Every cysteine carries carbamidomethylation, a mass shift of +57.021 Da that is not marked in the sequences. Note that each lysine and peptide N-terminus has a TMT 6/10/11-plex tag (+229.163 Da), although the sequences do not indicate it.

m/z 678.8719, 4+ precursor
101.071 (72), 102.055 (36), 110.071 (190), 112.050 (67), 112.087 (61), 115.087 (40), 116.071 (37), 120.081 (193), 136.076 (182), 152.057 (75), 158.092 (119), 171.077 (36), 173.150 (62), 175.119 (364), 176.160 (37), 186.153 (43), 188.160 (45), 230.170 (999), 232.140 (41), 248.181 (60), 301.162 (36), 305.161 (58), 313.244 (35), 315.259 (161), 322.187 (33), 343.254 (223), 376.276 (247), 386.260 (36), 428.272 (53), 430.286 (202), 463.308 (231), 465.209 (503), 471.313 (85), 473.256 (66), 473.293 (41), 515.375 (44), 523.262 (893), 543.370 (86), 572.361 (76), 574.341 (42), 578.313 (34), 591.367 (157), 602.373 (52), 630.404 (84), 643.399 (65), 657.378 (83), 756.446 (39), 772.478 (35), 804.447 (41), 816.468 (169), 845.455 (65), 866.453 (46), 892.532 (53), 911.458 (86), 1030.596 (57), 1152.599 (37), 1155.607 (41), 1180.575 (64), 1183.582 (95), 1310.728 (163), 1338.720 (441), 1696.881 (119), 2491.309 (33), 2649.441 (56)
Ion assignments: y(1) at 376.28, y(2) at 463.31, y(3) at 591.37, b(1) at 343.25, b(2) at 471.31, b(3) at 572.36, b(4) at 643.40, b(6) at 845.46, b(11) at 1696.88, y(3)-NH3 at 574.34, a(1) at 315.26, Imm-Q at 101.07, Imm-E at 102.06, Imm-Y at 136.08, tag ion at 230.17
Peptide: LQTASDESYKDPTNIQSK (99%)
Calculated mass: 2711.4586 Da; Matched intensity: 34%; Bond coverage: 9 of 17; Protein: Spectrin alpha chain, non-erythrocytic 1 (SPTAN1, Q13813); Protein's organism: Homo sapiens; Residues the ladder does not order: S5-D6, E7-D11, P12-I15

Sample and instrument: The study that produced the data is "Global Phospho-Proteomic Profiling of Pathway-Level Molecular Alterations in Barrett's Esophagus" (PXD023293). This one is from Homo sapiens. Sample details: material: esophageal biopsy; multiplexed: Barrett's esophagus, paired adjacent normal and non-Barrett's control biopsies. Digestion: trypsin. Mass spectrometer: Q Exactive HF-X. Note that fragments of known charge are reported as if singly charged.